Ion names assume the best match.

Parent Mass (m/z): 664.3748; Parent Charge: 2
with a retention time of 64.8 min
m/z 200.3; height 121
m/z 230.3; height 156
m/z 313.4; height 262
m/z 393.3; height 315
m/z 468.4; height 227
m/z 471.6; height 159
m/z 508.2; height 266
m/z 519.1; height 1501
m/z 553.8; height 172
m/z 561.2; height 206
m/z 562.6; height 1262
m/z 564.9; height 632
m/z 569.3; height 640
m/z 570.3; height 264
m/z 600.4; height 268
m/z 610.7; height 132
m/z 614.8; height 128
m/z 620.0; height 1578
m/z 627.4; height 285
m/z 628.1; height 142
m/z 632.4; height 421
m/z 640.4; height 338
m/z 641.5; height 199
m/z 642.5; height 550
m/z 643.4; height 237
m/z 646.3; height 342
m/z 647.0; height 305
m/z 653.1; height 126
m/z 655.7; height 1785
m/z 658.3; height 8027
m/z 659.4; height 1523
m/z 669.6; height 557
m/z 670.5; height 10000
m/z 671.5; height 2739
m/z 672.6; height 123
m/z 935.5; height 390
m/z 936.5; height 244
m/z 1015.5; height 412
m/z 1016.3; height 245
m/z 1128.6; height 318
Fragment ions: y4 393.3, y6 +PA 561.2, y7 +P 658.3, y8 +K(tmt) 1015.5, y8^2 508.2, y9 +L 1128.6, y9^2 564.9, b3 +AQL 313.4, b4 +K(tmt) 670.5, b7 +PPA 935.5, b7^2 468.4, b8^2 +T 519.1, b9^2 +S 562.6, y7-18 640.4, a4 642.5, b10^2 or y10-18^2 620.0, parent-18^2 655.7, y7 M+1 659.4, b4 M+1 671.5, b7 M+1 936.5, y8 M+1 1016.3
Call: AQLK(tmt)PPATSDA
Match confidence: 0.99
Mods: a TMT 6/10/11-plex tag on K4
Theoretical neutral mass: 1326.7346 Da
Error: +0.3 ppm
Bond coverage: 7 of 10
Taxon: Mus musculus
Neutral mass: 1326.735 Da

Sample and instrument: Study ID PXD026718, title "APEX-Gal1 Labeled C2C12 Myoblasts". Taxon: Mus musculus. Conditions of this sample: strain: C2C12; material: myoblast cells; treatment: APEX-galectin-1 proximity labeling; extract: streptavidin enrichment of biotinylated proteins. Cleaved with trypsin. For these measurements the instrument was Orbitrap Fusion and fragmentation was done by CID. MS2 resolution: low (0.5 m/z tolerance).